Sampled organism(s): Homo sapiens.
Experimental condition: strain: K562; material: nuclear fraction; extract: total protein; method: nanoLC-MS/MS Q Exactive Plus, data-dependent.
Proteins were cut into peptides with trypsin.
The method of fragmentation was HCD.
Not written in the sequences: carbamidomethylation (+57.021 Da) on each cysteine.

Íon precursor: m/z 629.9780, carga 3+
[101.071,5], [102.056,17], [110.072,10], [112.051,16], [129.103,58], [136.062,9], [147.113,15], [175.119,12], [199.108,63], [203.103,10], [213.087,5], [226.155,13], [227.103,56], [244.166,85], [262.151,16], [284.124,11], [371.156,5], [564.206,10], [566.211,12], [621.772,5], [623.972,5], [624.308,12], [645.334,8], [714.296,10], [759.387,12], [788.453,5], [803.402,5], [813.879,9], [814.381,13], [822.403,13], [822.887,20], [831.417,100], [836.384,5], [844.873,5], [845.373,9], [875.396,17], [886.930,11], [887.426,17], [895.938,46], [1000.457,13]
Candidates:
* PEGSVEDEEKKESSLPK, almost certain
Share of listed intensity explained: 79% | Backbone bonds with an ion: 9 of 16 | Stretches of unproven order: V5-E6, E8-K10, K11-L15
Assigned peaks:
102.056 → imm. E
129.103 → y1-H2O
147.113 → y1
199.108 → a2
226.155 → y2-H2O
227.103 → b2
244.166 → y2
284.124 → b3
371.156 → b4
623.972 → precursor-H2O³⁺
624.308 → precursor-NH3³⁺
645.334 → y11²⁺
714.296 → b7
759.387 → y13²⁺
788.453 → y7
813.879 → b15-H2O²⁺
814.381 → b15-H2O²⁺ 13C
822.403 → y15-H2O²⁺
822.887 → b15²⁺
831.417 → y15²⁺
886.930 → y16-H2O²⁺
887.426 → y16-NH3²⁺
895.938 → y16²⁺